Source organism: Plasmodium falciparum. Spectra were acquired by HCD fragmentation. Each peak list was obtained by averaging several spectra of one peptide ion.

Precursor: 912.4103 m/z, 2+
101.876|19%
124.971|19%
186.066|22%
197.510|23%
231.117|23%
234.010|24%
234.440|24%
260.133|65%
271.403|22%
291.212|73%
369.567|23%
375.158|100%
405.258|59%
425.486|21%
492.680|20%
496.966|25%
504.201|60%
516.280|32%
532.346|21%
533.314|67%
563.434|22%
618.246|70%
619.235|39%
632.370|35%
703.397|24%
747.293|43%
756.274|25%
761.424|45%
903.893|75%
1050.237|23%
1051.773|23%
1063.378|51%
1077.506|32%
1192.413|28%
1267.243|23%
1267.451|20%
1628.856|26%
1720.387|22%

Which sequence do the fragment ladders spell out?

The neutral mass of the precursor (m/z 912.4103, 2+) is 1822.806 Da.

y ladder, read from the C-terminal end, beginning with water plus a proton (19.018):
y1 291.212: +272.194 = K(+144.10)
y2 405.258: +114.046 = N
y3 533.314: +128.056 = Q
y4 632.370: +99.056 = V
y5 761.424: +129.054 = E
y? 1077.506: +316.082 = an unassigned stretch
Intact peptide (MH+) less the final y ion: 746.31 = an unassigned stretch

b-ion ladder, read starting at the N-terminus, from a single proton (1.007):
b1 260.133: +259.126 = D with the terminal +144.10
b2 375.158: +115.025 = D
b3 504.201: +129.043 = E
b4 618.246: +114.045 = N
b5 747.293: +129.047 = E
b? 1063.378: +316.085 = an unassigned stretch
b? 1192.413: +129.035 = E

Sequence with mass gaps: [iTRAQ4plex]-DDENE[316.085]EVQNK[iTRAQ4plex].

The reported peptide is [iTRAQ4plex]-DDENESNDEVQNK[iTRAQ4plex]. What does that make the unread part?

SND weighs 316.102, for the gap of 316.085.
Peptide mass: 1822.806 Da (calculated).

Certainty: 99%
Peak labels: 375.158 = b(2) | 903.893 = p-17^2 | 291.212 = y(1) | 618.246 = b(4) | 533.314 = y(3) | 260.133 = b(1) | 504.201 = b(3) | 405.258 = y(2) | 1063.378 = b(8) | 761.424 = y(5) | 747.293 = b(5) | 632.370 = y(4) | 516.280 = y(3)-17 | 1077.506 = y(8) | 1192.413 = b(9)